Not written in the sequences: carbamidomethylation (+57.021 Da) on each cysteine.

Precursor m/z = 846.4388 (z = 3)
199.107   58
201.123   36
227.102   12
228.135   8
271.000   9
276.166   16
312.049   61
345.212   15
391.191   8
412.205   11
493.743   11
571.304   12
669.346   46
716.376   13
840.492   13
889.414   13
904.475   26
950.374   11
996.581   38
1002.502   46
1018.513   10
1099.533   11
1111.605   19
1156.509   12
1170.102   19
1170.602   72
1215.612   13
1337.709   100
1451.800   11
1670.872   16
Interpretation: TPPASLYHGYLPEN(+0.98)GVLRPEPTK
Chance of being right: 0.90
PTMs: deamidation on N14 | Theoretical neutral mass: 2536.2962 Da | Bond coverage: 9 of 22 | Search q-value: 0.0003 | Measured neutral mass: 2536.295 Da | Order not shown by the fragments: T1-P2, P3-Y7, G9-L11, P12-E13, G15-V16, L17-R18, P19-E20, P21-K23
Peak labels:
199.107 b2
201.123 SL internal
227.102 PE internal
345.212 y3
571.304 y5
840.492 y7
904.475 y16 2+
996.581 y9
1111.605 y10
1170.102 y21 2+
1337.709 y12
1670.872 y15

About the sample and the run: Species in the dataset: Macaca mulatta and Rattus norvegicus. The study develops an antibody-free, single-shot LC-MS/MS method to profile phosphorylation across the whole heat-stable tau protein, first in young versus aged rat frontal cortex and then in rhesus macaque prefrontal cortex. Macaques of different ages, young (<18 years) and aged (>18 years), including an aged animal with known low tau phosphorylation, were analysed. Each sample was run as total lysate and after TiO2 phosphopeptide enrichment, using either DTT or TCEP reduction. Sample details: material: dorsolateral prefrontal cortex; time: 7 years of age; age group: young; extract: heat-stable fraction, total lysate (unenriched). Digestion: trypsin. Run on Q Exactive.